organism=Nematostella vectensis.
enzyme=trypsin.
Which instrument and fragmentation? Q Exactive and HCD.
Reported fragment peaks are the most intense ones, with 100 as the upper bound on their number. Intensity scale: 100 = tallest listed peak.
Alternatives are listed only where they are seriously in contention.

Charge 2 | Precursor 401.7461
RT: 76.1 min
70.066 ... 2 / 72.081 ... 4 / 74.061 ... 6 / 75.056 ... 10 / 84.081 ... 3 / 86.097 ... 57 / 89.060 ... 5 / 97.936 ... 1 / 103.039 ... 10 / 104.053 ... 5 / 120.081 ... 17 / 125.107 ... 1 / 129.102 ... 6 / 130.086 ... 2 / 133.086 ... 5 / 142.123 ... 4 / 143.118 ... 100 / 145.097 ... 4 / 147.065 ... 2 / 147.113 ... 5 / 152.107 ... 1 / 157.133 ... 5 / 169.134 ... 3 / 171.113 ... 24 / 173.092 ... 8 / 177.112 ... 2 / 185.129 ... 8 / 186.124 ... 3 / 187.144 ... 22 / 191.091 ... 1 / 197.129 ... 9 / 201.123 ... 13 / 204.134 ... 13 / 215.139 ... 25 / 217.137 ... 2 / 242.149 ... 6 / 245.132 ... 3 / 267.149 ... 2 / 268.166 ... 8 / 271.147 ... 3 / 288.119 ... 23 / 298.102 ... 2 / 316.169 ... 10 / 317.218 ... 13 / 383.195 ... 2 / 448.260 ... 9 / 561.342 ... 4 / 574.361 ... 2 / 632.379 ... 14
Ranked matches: {"GIALMLGK": 0.99}
Chemical formula: C36H67N9O9S | Calculated monoisotopic mass: 801.4782 Da | Precursor mass error: -0.7 ppm | Bond coverage: 6 of 7 | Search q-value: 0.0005 | Protein: Dehydrogenase/reductase SDR family member 1 (NEMVEDRAFT_v1g172704, A7SP30) | Protein's organism: Nematostella vectensis | Observed mass: 801.478 Da | Order taken from the database: G1-I2
Peak assignments: 143.118 -> a2, 86.097 -> immonium L/I, 171.113 -> b2, 632.379 -> y6, 204.134 -> y2, 317.218 -> y3, 316.169 -> internal ALM, 448.260 -> y4, 185.129 -> internal IA, 242.149 -> b3, 129.102 -> y1-H2O, 147.113 -> y1, 157.133 -> internal IA-CO, 104.053 -> immonium M, 561.342 -> y5, 245.132 -> internal LM, 84.081 -> immonium K-NH3, 186.124 -> y2-H2O, 130.086 -> y1-NH3, 217.137 -> internal LM-CO